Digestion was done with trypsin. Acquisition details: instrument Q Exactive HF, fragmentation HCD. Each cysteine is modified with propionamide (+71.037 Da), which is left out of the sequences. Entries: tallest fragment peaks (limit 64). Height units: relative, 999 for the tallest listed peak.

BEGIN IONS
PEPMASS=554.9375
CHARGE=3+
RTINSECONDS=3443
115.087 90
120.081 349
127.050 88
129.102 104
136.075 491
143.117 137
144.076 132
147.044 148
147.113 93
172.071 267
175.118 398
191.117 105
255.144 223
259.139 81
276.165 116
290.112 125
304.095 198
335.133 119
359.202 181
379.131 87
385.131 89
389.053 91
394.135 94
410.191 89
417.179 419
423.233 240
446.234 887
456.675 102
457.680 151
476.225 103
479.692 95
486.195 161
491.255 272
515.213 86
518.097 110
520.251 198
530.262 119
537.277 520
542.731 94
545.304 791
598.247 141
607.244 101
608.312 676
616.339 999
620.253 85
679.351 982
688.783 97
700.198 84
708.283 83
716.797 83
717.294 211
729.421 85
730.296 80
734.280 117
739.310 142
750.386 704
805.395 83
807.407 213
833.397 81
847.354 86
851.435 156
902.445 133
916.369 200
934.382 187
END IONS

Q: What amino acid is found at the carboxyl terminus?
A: That is arginine (R).

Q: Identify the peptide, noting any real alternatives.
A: CELLSDDSLAVSSPR (99%)

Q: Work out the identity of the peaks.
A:
175.12	y1
255.14	y2-NH3
304.10	b2
359.20	y3
417.18	b3
446.23	y4
530.26	b4
545.30	y5
616.34	y6
729.42	y7
847.35	b7
916.37	b8-H2O
934.38	b8

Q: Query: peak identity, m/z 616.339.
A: m/z 616.339 is labelled y6, which refers to the last 6 residues (AVSSPR), charge 1+.

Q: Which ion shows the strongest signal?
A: m/z 616.339 corresponds to y6, i.e. the last 6 residues (AVSSPR), charge 1+.

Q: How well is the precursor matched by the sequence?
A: m/z calculated: 554.9383. Resulting error: -1.4 ppm.

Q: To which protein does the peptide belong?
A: Acylamino-acid-releasing enzyme (APEH, P13798), residues 292 to 306.